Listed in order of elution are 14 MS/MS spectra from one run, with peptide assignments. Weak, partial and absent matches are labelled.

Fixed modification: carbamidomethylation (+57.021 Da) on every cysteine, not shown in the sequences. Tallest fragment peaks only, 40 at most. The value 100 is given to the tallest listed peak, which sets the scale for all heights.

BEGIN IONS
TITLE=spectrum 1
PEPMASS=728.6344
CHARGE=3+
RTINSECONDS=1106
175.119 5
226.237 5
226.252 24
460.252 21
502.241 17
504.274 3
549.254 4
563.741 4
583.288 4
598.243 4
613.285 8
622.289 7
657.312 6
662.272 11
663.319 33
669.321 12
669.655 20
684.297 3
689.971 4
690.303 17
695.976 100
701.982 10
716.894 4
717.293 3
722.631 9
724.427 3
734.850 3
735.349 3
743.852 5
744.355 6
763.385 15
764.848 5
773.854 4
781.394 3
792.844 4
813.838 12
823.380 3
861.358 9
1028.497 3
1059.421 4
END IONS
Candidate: REFS[+79.9663]PSHHHQPHS[+79.9663]PSTR (good, 90%)
Mods: phosphorylation on S4 and phosphorylation on S13
Labelled peaks:
  695.976 precursor-H3PO4+++
  460.252 y4
  502.241 b4-H3PO4
  763.385 y7-H3PO4
  813.838 b13-H3PO4++
  662.272 b10++
  861.358 y7
  722.631 precursor-H2O+++
  613.285 b10-H3PO4++
  744.355 y13-H3PO4++ M+1
  743.852 y13-H3PO4++
  175.119 y1
  598.243 b9++
  563.741 y9++
  792.844 y13++
  583.288 y10-H3PO4++
  549.254 b9-H3PO4++
  823.380 b7-H3PO4
  1028.497 y9-H3PO4

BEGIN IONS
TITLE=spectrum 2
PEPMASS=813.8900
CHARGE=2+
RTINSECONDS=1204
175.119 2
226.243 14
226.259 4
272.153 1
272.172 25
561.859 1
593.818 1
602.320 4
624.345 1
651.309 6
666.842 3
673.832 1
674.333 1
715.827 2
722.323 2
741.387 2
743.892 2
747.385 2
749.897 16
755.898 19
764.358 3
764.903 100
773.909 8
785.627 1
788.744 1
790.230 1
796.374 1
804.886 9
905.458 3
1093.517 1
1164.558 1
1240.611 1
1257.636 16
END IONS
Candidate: VPEHASQRPVSS[+79.9663]PR (good, 90%); VPEHASQRPVS[+79.9663]SPR (speculative, 5%)
Mods: phosphorylation on S12
Labelled peaks for the leading candidate:
  764.903 precursor-H3PO4++
  272.172 y2
  1257.636 b12-H3PO4
  804.886 precursor-H2O++
  651.309 y11++
  602.320 y11-H3PO4++
  905.458 b8
  666.842 y12-H3PO4++
  764.358 y13++
  715.827 y12++
  722.323 y6
  175.119 y1
  1093.517 y9
  1164.558 y10
  624.345 y6-H3PO4

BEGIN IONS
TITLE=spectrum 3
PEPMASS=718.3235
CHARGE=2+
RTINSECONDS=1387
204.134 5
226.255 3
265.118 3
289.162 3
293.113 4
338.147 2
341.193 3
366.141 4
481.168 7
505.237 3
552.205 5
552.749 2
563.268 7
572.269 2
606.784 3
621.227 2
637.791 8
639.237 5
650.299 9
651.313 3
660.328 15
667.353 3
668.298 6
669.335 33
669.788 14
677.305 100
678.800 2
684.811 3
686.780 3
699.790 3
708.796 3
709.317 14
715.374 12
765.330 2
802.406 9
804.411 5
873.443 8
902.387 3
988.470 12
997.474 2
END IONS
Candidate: EYLQHS[+79.9663]GSIHGK (tentative, 55%); EYLQHSGS[+79.9663]IHGK (speculative, 35%)
Labelled peaks for the leading candidate:
  669.335 precursor-H3PO4++
  709.317 precursor-H2O++
  563.268 y10-H2O++
  804.411 y8-H3PO4
  204.134 y2
  293.113 b2
  667.353 y7-H3PO4
  341.193 y3
  265.118 a2
  902.387 y8
  997.474 b9-H3PO4
  765.330 y7
  572.269 y10++

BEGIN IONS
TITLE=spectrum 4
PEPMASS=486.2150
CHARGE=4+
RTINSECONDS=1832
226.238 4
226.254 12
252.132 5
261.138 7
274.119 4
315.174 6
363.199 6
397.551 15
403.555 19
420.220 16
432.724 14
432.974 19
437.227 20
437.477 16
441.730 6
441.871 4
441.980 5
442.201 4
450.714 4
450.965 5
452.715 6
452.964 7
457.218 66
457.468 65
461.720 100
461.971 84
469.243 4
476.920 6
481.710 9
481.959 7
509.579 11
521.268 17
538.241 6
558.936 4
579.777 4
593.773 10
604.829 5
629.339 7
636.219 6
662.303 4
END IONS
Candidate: S[+79.9663]TFHT[+79.9663]PSRPIHTGTSR (tentative, 50%); ST[+79.9663]FHT[+79.9663]PSRPIHTGTSR (speculative, 25%); S[+79.9663]T[+79.9663]FHTPSRPIHTGTSR (speculative, 15%)
Labelled peaks for the leading candidate:
  461.720 precursor-H3PO4++++
  461.971 precursor-H3PO4++++ M+1
  403.555 y11+++
  521.268 y5
  420.220 y4
  509.579 y13+++
  593.773 b10-H3PO4++
  481.710 precursor-H2O++++
  481.959 precursor-NH3++++
  261.138 y5++
  636.219 b5-H3PO4
  363.199 y3
  252.132 y5-H2O++
  604.829 y11++
  662.303 b11-H3PO4++

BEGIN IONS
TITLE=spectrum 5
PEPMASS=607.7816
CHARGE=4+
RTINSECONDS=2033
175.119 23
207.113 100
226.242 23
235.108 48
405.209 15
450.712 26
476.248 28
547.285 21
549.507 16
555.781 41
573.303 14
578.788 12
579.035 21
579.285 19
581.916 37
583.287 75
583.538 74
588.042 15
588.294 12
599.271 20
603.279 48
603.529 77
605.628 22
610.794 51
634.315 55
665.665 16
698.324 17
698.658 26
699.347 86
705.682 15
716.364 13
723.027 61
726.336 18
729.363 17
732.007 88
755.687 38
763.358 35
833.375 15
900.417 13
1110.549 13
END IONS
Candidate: YATYDNRPRT[+79.9663]PIHESAATER (tentative, 55%); YAT[+79.9663]YDNRPRTPIHESAATER (tentative, 40%); YATY[+79.9663]DNRPRTPIHESAATER (speculative, 5%)
Labelled peaks for the leading candidate:
  207.113 a2
  732.007 y18+++
  603.529 precursor-NH3++++
  583.287 precursor-H3PO4++++
  583.538 precursor-H3PO4++++ M+1
  634.315 y6
  610.794 b10-H3PO4++
  235.108 b2
  603.279 precursor-H2O++++
  555.781 y10++
  755.687 y19+++
  763.358 y7
  476.248 y4
  698.658 y17+++ M+1
  450.712 y8++
  175.119 y1
  605.628 y15+++
  547.285 y5
  698.324 y17+++
  405.209 y3
  833.375 b13++
  900.417 y8
  1110.549 y10

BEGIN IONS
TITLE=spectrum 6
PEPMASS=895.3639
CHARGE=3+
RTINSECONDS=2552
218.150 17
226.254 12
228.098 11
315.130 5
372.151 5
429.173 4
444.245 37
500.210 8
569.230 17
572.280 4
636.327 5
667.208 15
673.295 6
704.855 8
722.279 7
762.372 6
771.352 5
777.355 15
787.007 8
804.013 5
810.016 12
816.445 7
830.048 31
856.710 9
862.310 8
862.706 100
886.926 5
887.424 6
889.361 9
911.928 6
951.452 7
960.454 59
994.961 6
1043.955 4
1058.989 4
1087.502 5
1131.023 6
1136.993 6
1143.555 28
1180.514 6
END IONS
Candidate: S[+79.9663]ASSGGAS[+79.9663]PPSDDHKPDDTASIPEAK (tentative, 55%); SAS[+79.9663]SGGAS[+79.9663]PPSDDHKPDDTASIPEAK (speculative, 35%); SASS[+79.9663]GGAS[+79.9663]PPSDDHKPDDTASIPEAK (speculative, 10%)
Labelled peaks for the leading candidate:
  862.706 precursor-H3PO4+++
  960.454 y18++
  444.245 y4
  1143.555 y11
  218.150 y2
  667.208 b8-H3PO4
  228.098 b3-H3PO4
  889.361 precursor-H2O+++
  704.855 y13++
  500.210 b7-H3PO4
  787.007 y23+++
  816.445 y8
  951.452 y18-H2O++
  722.279 b15-H3PO4++
  762.372 y14++
  911.928 y17++
  1131.023 y23-H3PO4++
  994.961 y19-H3PO4++
  636.327 y12++
  315.130 b4-H3PO4
  1087.502 y22-H3PO4++
  372.151 b5-H3PO4
  572.280 y11++
  1043.955 y19++
  429.173 b6-H3PO4
  1058.989 y21-H3PO4++

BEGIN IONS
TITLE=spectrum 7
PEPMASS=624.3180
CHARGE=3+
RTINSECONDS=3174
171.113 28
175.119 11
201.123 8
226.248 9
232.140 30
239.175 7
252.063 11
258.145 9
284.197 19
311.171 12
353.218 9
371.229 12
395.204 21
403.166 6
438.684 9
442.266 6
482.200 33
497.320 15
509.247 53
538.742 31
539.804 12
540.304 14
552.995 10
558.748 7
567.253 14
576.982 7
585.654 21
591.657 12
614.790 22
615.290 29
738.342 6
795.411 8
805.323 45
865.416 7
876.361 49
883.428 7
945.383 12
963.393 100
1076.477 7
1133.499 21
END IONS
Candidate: KRLS[+79.9663]YPTS[+79.9663]PALPKPR (speculative, 20%); KRLSYPT[+79.9663]S[+79.9663]PALPKPR (speculative, 15%); KRLSY[+79.9663]PTS[+79.9663]PALPKPR (speculative, 15%)
Labelled peaks for the leading candidate:
  497.320 y4
  591.657 precursor-H3PO4+++
  175.119 y1

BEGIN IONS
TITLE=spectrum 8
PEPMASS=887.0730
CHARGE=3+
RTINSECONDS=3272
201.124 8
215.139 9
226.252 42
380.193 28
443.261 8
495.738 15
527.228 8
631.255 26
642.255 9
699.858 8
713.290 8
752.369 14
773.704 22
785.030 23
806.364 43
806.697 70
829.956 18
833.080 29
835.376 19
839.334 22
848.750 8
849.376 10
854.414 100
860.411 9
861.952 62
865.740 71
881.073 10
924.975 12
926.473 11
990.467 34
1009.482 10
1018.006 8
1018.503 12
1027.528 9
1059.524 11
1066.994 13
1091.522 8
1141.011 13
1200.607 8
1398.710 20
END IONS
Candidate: IEHM[+15.9949]DAGS[+79.9663]PARPTPIPNGIEAM[+15.9949]SR (good, 90%)
Mods: oxidation on M4, phosphorylation on S8 and oxidation on M22
Labelled peaks:
  854.414 precursor-H3PO4+++
  865.740 precursor-CH4SO+++
  806.697 y22+++ M+1
  861.952 y16++
  806.364 y22+++
  990.467 y9
  380.193 b3
  631.255 b11++
  839.334 b8-H3PO4
  1398.710 y13
  835.376 b15++
  829.956 y16-CH4SO++
  495.738 y9++
  1066.994 y20++
  1018.503 y20-H3PO4++ M+1
  924.975 y18-H3PO4++
  926.473 y9-CH4SO
  1009.482 y19++
  881.073 precursor-H2O+++
  849.376 y23+++
  642.255 b5
  215.139 a2
  1200.607 y11
  713.290 b6
  1018.006 y20-H3PO4++
  699.858 y13++
  1091.522 y21-H3PO4++
  527.228 b4

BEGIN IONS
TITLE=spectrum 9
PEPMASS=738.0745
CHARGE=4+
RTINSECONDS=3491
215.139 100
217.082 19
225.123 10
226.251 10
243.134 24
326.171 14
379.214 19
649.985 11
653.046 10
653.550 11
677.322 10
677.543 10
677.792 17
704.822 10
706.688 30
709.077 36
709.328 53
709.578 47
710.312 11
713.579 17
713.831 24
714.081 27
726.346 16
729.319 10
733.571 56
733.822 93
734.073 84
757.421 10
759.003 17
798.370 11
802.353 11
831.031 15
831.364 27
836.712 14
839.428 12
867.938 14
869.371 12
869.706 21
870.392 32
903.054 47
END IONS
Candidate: EITDSEFSNSHHPQVDMAS[+79.9663]PVREEK (tentative, 50%)
Labelled peaks:
  215.139 a2
  733.822 precursor-NH3++++
  734.073 precursor-NH3++++ M+1
  733.571 precursor-H2O++++
  903.054 y23+++
  714.081 precursor-H3PO4++++ M+2
  831.364 y21+++ M+1
  713.831 precursor-H3PO4++++ M+1
  243.134 b2
  869.706 y22+++ M+1
  217.082 internal-TD
  379.214 y6++
  713.579 precursor-H3PO4++++
  677.792 y23++++ M+1
  759.003 y19+++
  831.031 y21+++
  326.171 b3-H2O
  869.371 y22+++
  225.123 b2-H2O
  757.421 y6
  677.543 y23++++

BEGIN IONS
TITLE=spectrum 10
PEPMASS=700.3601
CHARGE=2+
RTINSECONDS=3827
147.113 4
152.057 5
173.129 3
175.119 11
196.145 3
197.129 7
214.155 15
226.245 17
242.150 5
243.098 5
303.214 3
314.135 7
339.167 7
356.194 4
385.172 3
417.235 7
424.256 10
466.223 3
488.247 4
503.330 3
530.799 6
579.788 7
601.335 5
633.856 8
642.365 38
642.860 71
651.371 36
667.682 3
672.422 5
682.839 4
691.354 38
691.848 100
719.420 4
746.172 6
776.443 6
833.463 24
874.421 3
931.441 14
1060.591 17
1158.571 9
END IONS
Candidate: QLGGIGGFS[+79.9663]TVKR (good, 95%)
Mods: phosphorylation on S9
Labelled peaks:
  691.848 precursor-NH3++
  691.354 precursor-H2O++
  651.371 precursor-H3PO4++
  833.463 y8-H3PO4
  1060.591 y11-H3PO4
  214.155 a2
  931.441 y8
  175.119 y1
  1158.571 y11
  339.167 b4-NH3
  417.235 y8-H3PO4++
  579.788 y11++
  776.443 y7-H3PO4
  530.799 y11-H3PO4++
  242.150 b2
  356.194 b4
  719.420 y6-H3PO4
  503.330 y4
  466.223 y8++
  303.214 y2
  874.421 y7

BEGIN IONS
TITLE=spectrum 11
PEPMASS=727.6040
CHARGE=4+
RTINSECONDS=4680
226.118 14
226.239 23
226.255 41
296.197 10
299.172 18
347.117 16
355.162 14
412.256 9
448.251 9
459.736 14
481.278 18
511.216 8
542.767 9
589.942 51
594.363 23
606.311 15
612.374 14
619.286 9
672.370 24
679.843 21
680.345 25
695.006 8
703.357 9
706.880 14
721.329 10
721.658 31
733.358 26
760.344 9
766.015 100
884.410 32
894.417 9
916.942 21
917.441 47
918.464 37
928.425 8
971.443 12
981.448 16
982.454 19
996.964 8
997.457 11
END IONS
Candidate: LGQLSIPQESSPCS[+79.9663]PVTKPGSSGASLSR (good, 90%)
Mods: phosphorylation on S14
Labelled peaks:
  766.015 y22+++
  589.942 y17+++
  918.464 y10
  884.410 y17++
  672.370 y14++
  594.363 b6-H2O
  299.172 b3
  481.278 b5-H2O
  706.880 y15-H3PO4++
  459.736 y10++
  355.162 internal-PQE
  612.374 b6
  226.118 internal-PQ
  971.443 y19++
  412.256 b4

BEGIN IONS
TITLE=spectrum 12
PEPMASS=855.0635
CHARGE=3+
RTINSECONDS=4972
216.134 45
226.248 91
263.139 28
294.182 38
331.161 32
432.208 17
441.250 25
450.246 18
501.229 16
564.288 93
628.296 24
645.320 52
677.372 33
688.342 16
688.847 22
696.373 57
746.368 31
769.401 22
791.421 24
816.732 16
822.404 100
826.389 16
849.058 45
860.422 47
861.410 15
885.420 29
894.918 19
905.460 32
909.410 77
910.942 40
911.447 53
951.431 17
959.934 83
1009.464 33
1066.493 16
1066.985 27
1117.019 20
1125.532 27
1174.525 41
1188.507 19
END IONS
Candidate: SKDTNVTPDDDVSGIRS[+79.9663]PSAFFK (fair, 75%); SKDTNVTPDDDVS[+79.9663]GIRSPSAFFK (speculative, 15%)
Labelled peaks for the leading candidate:
  822.404 precursor-H3PO4+++
  959.934 y17++
  909.410 y16++
  696.373 y6
  911.447 y17-H3PO4++ M+1
  645.320 b6
  860.422 y16-H3PO4++
  216.134 b2
  849.058 precursor-H2O+++
  1174.525 y21++
  910.942 y17-H3PO4++
  294.182 y2
  1009.464 y18++
  331.161 b3
  746.368 b7
  885.420 b17-H3PO4++
  1066.985 y19++ M+1
  1125.532 y21-H3PO4++
  441.250 y3
  628.296 b6-NH3
  688.847 y12++ M+1
  1117.019 y20++
  1188.507 b11
  432.208 b4
  688.342 y12++
  1066.493 y19++
  826.389 b8-NH3
  501.229 y8-H2O++

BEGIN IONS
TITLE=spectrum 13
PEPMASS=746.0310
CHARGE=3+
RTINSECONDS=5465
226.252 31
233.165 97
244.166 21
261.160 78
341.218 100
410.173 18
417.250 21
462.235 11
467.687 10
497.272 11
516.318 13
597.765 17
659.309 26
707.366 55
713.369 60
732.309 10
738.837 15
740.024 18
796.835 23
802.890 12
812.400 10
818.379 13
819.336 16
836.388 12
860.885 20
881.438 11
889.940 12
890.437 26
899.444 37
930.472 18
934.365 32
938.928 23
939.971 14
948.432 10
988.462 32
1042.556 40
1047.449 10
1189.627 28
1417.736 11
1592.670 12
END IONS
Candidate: FLVGVKPADDFLDSHSS[+79.9663]PPK (good, 85%); FLVGVKPADDFLDSHS[+79.9663]SPPK (speculative, 10%)
Mods: phosphorylation on S17
Labelled peaks for the leading candidate:
  341.218 y3
  233.165 a2
  261.160 b2
  713.369 precursor-H3PO4+++
  1042.556 b10
  899.444 b17-H3PO4++
  988.462 y18++
  934.365 y8
  1189.627 b11
  659.309 y18+++
  796.835 y14++
  938.928 y17++
  244.166 y2
  417.250 b4
  860.885 y15++
  740.024 precursor-H2O+++
  410.173 y7++
  597.765 y10++
  819.336 y7
  516.318 b5
  836.388 y8-H3PO4
  1592.670 y14
  889.940 y17-H3PO4++
  1417.736 b13
  497.272 y5-H3PO4
  467.687 y8++
  1047.449 y9
  948.432 b17++
  732.309 y6

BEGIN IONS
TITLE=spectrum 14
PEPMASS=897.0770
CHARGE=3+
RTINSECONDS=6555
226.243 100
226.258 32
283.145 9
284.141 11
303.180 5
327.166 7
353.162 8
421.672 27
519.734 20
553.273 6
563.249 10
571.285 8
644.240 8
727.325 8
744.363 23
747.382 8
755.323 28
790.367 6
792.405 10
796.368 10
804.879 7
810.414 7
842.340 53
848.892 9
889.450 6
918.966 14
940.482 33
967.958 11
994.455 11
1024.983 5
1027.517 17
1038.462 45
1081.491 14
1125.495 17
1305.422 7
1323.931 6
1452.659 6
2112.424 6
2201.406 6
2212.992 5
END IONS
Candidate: YFSDELPAASPWSISPVPTSSS[+79.9663]QR (tentative, 45%); YFSDELPAASPWSISPVPTS[+79.9663]SSQR (speculative, 25%); YFSDELPAASPWSISPVPTSS[+79.9663]SQR (speculative, 20%)
Labelled peaks for the leading candidate:
  842.340 y7
  1038.462 y9
  940.482 y9-H3PO4
  755.323 b6
  421.672 y7++
  744.363 y7-H3PO4
  519.734 y9++
  1125.495 y10
  1027.517 y10-H3PO4
  918.966 y18-H3PO4++
  1081.491 b10
  967.958 y18++
  284.141 internal-PW
  994.455 b9
  563.249 y10++
  796.368 y14-NH3++
  283.145 a2
  571.285 internal-PWSIS
  727.325 a6
  644.240 y5
  327.166 internal-PAAS
  804.879 y14++
  303.180 y2

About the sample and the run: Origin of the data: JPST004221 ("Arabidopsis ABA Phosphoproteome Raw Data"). Organism of origin: Arabidopsis thaliana. The study tracks how the Arabidopsis phosphoproteome responds to abscisic acid over time in shoots and roots. Two-week-old wild-type Col-0 seedlings were treated with 50 µM ABA for 0, 15, 30 and 90 min, with three independent biological replicates per condition. The sample: strain: Col-0; genotype: wild type; material: shoot; treatment: abscisic acid (ABA); dose: 50 µM; time: 90 min; extract: phosphopeptide enrichment (HAMMOC). Proteolytic enzyme: trypsin. Spectra from Q Exactive, fragmentation method HCD.